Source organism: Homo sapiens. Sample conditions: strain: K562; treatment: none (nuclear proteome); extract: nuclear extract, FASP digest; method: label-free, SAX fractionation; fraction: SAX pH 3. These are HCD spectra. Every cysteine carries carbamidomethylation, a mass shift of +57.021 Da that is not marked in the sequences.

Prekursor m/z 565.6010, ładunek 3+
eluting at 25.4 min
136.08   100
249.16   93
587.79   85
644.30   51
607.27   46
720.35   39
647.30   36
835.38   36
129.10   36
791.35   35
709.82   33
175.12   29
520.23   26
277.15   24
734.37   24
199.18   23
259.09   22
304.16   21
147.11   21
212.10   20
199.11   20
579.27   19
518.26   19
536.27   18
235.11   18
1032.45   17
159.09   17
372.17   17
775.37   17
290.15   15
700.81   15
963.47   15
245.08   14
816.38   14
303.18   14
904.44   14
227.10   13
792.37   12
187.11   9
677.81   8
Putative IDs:
1. LYEDPNKDLSSEER (prob. 99%)
Theoretical neutral mass: 1693.7795 Da
Precursor error: +1.0 ppm
Intensity explained: 61%
Bond coverage: 10 of 13
Peak annotations:
| m/z | ion |
|---|---|
| 136.08 | immonium Y |
| 249.16 | a2 |
| 587.79 | y10²⁺ |
| 607.27 | y5 |
| 720.35 | y6 |
| 835.38 | y7 |
| 791.35 | y13²⁺ |
| 709.82 | y12²⁺ |
| 175.12 | y1 |
| 520.23 | y4 |
| 277.15 | b2 |
| 259.09 | EE internal |
| 304.16 | y2 |
| 212.10 | PN internal |
| 579.27 | b10-H2O²⁺ |
| 700.81 | y12-H2O²⁺ |
| 963.47 | y8 |
| 245.08 | ED internal |